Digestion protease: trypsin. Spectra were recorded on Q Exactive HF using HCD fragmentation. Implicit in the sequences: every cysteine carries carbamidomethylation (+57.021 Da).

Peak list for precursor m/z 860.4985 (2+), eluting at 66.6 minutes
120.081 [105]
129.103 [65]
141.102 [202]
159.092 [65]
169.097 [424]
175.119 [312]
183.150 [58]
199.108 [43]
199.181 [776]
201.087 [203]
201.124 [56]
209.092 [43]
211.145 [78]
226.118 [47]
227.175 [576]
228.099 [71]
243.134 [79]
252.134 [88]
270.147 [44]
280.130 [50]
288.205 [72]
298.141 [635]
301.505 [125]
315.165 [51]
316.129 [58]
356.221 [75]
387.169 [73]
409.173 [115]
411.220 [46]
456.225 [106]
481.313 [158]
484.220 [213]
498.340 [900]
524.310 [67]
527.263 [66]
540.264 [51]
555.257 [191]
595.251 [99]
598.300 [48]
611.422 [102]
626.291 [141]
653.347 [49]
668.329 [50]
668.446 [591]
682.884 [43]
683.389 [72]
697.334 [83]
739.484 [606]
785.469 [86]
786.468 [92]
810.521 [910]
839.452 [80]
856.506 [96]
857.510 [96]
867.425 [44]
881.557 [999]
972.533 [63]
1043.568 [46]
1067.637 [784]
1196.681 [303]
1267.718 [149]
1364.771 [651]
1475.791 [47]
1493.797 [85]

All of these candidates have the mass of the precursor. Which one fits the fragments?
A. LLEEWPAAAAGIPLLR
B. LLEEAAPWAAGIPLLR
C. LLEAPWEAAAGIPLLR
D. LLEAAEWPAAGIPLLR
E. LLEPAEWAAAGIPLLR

Select E (LLEPAEWAAAGIPLLR).

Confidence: 0.99
Explained peaks: int(PA-CO) at 141.10; immonium W at 159.09; int(PA) at 169.10; y1 at 175.12; int(IP-CO) at 183.15; a2 at 199.18; int(AE) at 201.09; int(IP) at 211.15; b2 at 227.18; int(LE) at 243.13; int(EPA-H2O) at 280.13; y2 at 288.21; int(EPA) at 298.14; int(EW) at 316.13; b3 at 356.22; int(AEW) at 387.17; y4-NH3 at 481.31; int(PAEW) at 484.22; y4 at 498.34; b5 at 524.31; int(PAEWA) at 555.26; y5 at 611.42; int(PAEWAA) at 626.29; b6 at 653.35; y6 at 668.45; y13²⁺ at 682.88; y7 at 739.48; y8 at 810.52; y9 at 881.56; y10 at 1067.64; y11 at 1196.68; y12 at 1267.72; y13 at 1364.77; y14-H2O at 1475.79